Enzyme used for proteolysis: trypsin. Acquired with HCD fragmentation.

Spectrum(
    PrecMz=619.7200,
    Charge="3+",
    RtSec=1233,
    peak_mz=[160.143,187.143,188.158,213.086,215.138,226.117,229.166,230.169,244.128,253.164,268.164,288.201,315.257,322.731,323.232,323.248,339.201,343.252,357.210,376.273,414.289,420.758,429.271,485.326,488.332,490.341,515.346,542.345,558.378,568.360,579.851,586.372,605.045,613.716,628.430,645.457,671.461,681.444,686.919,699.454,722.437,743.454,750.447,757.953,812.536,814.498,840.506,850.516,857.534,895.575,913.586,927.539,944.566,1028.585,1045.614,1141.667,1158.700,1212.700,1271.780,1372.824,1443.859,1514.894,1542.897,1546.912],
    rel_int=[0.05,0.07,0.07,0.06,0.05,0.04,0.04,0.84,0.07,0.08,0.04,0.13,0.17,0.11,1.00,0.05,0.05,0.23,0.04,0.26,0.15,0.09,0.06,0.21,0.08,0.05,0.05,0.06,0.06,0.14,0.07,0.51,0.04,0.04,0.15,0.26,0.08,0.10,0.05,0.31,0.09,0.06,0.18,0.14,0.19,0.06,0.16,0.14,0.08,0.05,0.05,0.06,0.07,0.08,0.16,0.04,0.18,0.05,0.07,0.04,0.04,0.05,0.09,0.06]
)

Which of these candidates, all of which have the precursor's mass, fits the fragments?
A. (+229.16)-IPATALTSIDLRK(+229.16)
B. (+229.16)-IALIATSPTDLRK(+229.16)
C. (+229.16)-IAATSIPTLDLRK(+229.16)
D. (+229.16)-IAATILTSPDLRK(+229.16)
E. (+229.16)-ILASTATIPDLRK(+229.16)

(+229.16)-IAATILTSPDLRK(+229.16) (D).

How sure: almost certain, 99%
Peak identities: TI-CO internal (187.14) | PD internal (213.09) | TI internal (215.14) | AAT-H2O internal (226.12) | whole tag (230.17) | AAT internal (244.13) | a1 (315.26) | y3 2+ (323.23) | b1 (343.25) | AATI internal (357.21) | y1 (376.27) | b2 (414.29) | y5-NH3 2+ (420.76) | y5 2+ (429.27) | b3 (485.33) | y2-NH3 (515.35) | a4 (558.38) | b4-H2O (568.36) | y8 2+ (579.85) | b4 (586.37) | prec-H2O 3+ (613.72) | y3-NH3 (628.43) | y3 (645.46) | a5 (671.46) | b5-H2O (681.44) | y10 2+ (686.92) | b5 (699.45) | y11 2+ (722.44) | y4-NH3 (743.45) | y12 2+ (757.95) | b6 (812.54) | y5-NH3 (840.51) | y5 (857.53) | b7-H2O (895.58) | b7 (913.59) | y6-NH3 (927.54) | y6 (944.57) | y7-NH3 (1028.59) | y7 (1045.61) | y8-NH3 (1141.67) | y8 (1158.70) | b10 (1212.70) | y9 (1271.78) | y10 (1372.82) | y11 (1443.86) | y12 (1514.89)